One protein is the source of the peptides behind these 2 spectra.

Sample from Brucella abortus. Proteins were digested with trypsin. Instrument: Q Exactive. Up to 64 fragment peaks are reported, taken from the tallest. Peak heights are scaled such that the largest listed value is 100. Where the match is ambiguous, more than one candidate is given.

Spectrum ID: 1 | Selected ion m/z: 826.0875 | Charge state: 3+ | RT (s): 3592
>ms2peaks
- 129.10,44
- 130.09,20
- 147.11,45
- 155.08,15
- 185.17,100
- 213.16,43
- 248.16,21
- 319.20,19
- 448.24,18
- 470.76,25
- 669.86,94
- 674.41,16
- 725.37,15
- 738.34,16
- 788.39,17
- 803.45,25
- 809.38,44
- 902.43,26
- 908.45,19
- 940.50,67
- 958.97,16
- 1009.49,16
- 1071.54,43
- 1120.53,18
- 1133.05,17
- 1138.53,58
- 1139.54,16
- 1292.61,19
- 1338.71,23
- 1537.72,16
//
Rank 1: IVEDSGHAVTEPGIMHELIEATK
Certainty: very high
Annotated peaks:
- y1, 147.11
- y2, 248.16
- y3, 319.20
- y4, 448.24
- y6, 674.41
- y7, 803.45
- y8, 940.50
- y8^2+, 470.76
- y9, 1071.54
- y12, 1338.71
- y12^2+, 669.86
- y22^3+, 788.39
- b2, 213.16
- b7, 738.34
- b8, 809.38
- b9, 908.45
- b10, 1009.49
- b11, 1138.53
- b13, 1292.61
- y1-H2O, 129.10
- y1-NH3, 130.09
- y13-H2O^2+, 725.37
- b11-H2O, 1120.53
- a2, 185.17
- internal PG, 155.08

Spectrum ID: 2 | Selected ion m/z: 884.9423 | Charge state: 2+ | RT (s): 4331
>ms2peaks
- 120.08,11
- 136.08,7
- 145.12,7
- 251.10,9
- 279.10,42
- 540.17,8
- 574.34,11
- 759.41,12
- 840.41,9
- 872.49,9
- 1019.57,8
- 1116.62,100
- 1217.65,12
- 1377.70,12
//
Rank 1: YDIC[Carbamidomethyl]TPFINAWQLK
Certainty: very high
Annotated peaks:
- y4, 574.34
- y6, 759.41
- y7, 872.49
- y8, 1019.57
- y9, 1116.62
- y10, 1217.65
- y11, 1377.70
- b2, 279.10
- a2, 251.10
- imm F, 120.08
- imm Y, 136.08

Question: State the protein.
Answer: Proline iminopeptidase (pip, Q57F44).

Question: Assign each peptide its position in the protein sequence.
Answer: YDICTPFINAWQLK (267-280), IVEDSGHAVTEPGIMHELIEATK (290-312).

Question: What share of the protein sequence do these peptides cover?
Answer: They cover 12% of the protein, 37 of its 316 residues.